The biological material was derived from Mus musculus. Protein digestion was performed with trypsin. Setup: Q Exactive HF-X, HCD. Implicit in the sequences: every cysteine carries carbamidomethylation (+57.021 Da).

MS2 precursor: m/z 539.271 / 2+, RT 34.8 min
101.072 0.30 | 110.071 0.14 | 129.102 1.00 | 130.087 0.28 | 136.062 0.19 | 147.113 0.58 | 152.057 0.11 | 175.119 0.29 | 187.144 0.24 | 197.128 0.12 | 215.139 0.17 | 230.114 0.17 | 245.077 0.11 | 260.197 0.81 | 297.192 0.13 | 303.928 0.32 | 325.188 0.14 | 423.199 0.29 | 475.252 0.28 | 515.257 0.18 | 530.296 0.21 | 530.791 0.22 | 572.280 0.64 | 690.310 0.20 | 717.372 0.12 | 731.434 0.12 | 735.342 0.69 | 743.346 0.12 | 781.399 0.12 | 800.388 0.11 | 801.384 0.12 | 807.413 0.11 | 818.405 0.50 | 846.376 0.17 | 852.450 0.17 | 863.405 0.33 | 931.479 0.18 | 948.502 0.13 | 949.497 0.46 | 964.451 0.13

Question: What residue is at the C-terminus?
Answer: R, arginine.

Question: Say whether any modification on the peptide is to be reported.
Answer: The answer is no.

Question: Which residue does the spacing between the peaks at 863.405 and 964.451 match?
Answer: Observed difference: 101.046. Matching residue: threonine (T). Residue mass: 101.048.

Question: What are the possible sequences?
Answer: LTQYGPQDR
Posterior probability: 0.99

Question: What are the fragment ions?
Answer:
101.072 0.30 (imm(Q)) | 110.071 0.14 (unassigned) | 129.102 1.00 (unassigned) | 130.087 0.28 (unassigned) | 136.062 0.19 (unassigned) | 147.113 0.58 (unassigned) | 152.057 0.11 (unassigned) | 175.119 0.29 (y1+) | 187.144 0.24 (a2+) | 197.128 0.12 (b2-H2O+) | 215.139 0.17 (b2+) | 230.114 0.17 (unassigned) | 245.077 0.11 (unassigned) | 260.197 0.81 (unassigned) | 297.192 0.13 (unassigned) | 303.928 0.32 (unassigned) | 325.188 0.14 (b3-H2O+) | 423.199 0.29 (y7-H2O++) | 475.252 0.28 (unassigned) | 515.257 0.18 (y4+) | 530.296 0.21 (unassigned) | 530.791 0.22 (unassigned) | 572.280 0.64 (y5+) | 690.310 0.20 (unassigned) | 717.372 0.12 (unassigned) | 731.434 0.12 (unassigned) | 735.342 0.69 (y6+) | 743.346 0.12 (unassigned) | 781.399 0.12 (unassigned) | 800.388 0.11 (unassigned) | 801.384 0.12 (unassigned) | 807.413 0.11 (unassigned) | 818.405 0.50 (unassigned) | 846.376 0.17 (y7-NH3+) | 852.450 0.17 (unassigned) | 863.405 0.33 (y7+) | 931.479 0.18 (unassigned) | 948.502 0.13 (unassigned) | 949.497 0.46 (unassigned) | 964.451 0.13 (y8+)

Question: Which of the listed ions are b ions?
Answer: b2.

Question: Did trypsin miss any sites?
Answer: No missed cleavages.

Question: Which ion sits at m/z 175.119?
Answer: m/z 175.119 is identified as y1+, representing the last residue (R), charge 1+.

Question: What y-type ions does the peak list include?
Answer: y1, y4, y5, y6, y7 and y8.